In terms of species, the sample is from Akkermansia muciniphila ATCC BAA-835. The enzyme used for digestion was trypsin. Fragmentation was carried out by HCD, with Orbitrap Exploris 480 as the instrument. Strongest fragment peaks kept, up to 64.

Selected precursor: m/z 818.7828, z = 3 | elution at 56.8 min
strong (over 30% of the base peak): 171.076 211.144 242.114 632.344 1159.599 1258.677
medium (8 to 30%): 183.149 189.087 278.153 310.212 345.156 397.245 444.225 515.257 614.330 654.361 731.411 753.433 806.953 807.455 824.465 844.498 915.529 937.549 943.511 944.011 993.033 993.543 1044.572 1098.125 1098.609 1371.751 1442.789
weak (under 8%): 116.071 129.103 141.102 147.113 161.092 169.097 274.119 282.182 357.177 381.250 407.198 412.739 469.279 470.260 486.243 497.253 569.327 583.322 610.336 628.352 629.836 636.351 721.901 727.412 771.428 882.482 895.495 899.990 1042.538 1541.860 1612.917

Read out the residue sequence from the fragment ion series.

Precursor neutral mass is 2453.327 Da (m/z 818.7828, charge state 3+).

y ions, from the C-terminus, starting at water plus a proton (19.018):
y1 147.113: +128.095 = K
y2 278.153: +131.040 = M
y3 407.198: +129.045 = E
y5 632.344: +225.146 = a gap that fits K + P (order open)
y6 731.411: +99.067 = V
y7 844.498: +113.087 = L/I
y8 915.529: +71.031 = A
y9 1044.572: +129.043 = E
y10 1159.599: +115.027 = D
y11 1258.677: +99.078 = V
y12 1371.751: +113.074 = L/I
y13 1442.789: +71.038 = A
y14 1541.860: +99.071 = V
MH+ minus the last y ion: 912.47 = an unassigned stretch

b series, N-terminal end first, starting from the mass of a proton (1.007):
b2 189.087: +188.080 = a gap that fits G + M, or S + T (order open)
b4 357.177: +168.090 = a gap that fits A + P (order open)
b5 470.260: +113.083 = L/I
b6 569.327: +99.067 = V

Joining the ladders at b 569.327 and y 1541.860: 344.15 = an unassigned stretch

Result: {188.080}{168.090}LV{344.15}VALVDEALV{225.146}EMK, incomplete where a mass is shown. I and L are not distinguished.

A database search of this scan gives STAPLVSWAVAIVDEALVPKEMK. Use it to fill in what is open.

188.080: ST, 188.080 by calculation
168.090: AP, 168.090 by calculation
344.15: SWA, 344.148 by calculation
225.146: PK, 225.148 by calculation
Whole peptide: calculated 2453.324 Da, measured 2453.327.

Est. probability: 0.99
What each peak is: 129.103 is y1-H2O | 141.102 is int(AP-CO) | 147.113 is y1 | 161.092 is a2 | 169.097 is int(AP) | 171.076 is b2-H2O | 183.149 is int(PL-CO) | 189.087 is b2 | 211.144 is int(PL) | 242.114 is b3-H2O | 274.119 is int(SW) | 278.153 is y2 | 282.182 is int(APL) | 310.212 is int(PLV) | 345.156 is int(SWA) | 357.177 is b4 | 381.250 is int(APLV) | 397.245 is int(PLVS) | 407.198 is y3 | 444.225 is int(VSWA) | 470.260 is b5 | 569.327 is b6 | 583.322 is int(PLVSW) | 614.330 is y5-H2O | 629.836 is y11++ | 632.344 is y5 | 654.361 is int(PLVSWA) | 721.901 is y13++ | 731.411 is y6 | 771.428 is y14++ | 806.953 is y15++ | 807.455 is y15++ 13C | 844.498 is y7 | 899.990 is y16++ | 915.529 is y8 | 943.511 is y17++ | 944.011 is y17++ 13C | 993.033 is y18++ | 993.543 is y18++ 13C | 1044.572 is y9 | 1098.125 is y20++ | 1159.599 is y10 | 1258.677 is y11 | 1371.751 is y12 | 1442.789 is y13 | 1541.860 is y14 | 1612.917 is y15